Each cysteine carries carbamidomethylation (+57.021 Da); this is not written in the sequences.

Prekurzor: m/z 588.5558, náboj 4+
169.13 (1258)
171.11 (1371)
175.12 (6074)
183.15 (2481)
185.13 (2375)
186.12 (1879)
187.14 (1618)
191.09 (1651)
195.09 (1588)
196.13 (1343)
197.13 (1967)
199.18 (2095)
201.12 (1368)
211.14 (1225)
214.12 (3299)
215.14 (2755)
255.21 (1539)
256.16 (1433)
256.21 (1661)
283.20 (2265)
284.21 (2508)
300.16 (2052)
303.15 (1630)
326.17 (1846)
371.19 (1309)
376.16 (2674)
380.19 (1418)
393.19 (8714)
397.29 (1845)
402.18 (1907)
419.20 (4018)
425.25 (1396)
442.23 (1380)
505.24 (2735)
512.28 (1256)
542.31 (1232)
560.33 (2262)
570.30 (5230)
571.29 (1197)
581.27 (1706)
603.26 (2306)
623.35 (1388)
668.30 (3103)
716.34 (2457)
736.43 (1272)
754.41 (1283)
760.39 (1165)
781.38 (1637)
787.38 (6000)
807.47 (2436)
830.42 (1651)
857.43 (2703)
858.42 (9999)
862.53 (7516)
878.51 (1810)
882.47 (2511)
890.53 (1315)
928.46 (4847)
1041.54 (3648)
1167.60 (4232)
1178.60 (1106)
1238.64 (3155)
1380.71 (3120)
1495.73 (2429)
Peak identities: 512.28: y4 | 754.41: y6 | 882.47: y7 | 1167.60: y10 | 1238.64: y11 | 1380.71: y13 | 603.26: b5 | 716.34: b6 | 787.38: b7 | 858.42: b8 | 830.42: a8 | 214.12: int(AAA) | 256.16: int(ALA) | 371.19: int(LQE) | 380.19: int(ELH)
Candidates, best first:
1) MRDEALAAIAAAGDLQELHEVK (confidence 0.90)
Mods: none; Chemical formula: C100H167N29O34S; Mass error: -0.4 ppm; Explained intensity: 28%; Source protein: Phenylalanine--tRNA ligase alpha subunit (pheS, A0ABY3ZAG5); Protein's organism: Streptomyces rimosus; Order taken from the database: M1-A5, G13-L15, E17-L18, H19-K22

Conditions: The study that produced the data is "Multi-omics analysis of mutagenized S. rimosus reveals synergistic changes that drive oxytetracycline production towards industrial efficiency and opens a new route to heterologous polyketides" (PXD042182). Derived from Streptomyces rimosus subsp. rimosus. The sample: material: cells. Protease for the digest: trypsin. The mass spectrometer was Q Exactive HF. Where isotope peaks gave a fragment's charge, it was converted to its singly charged m/z.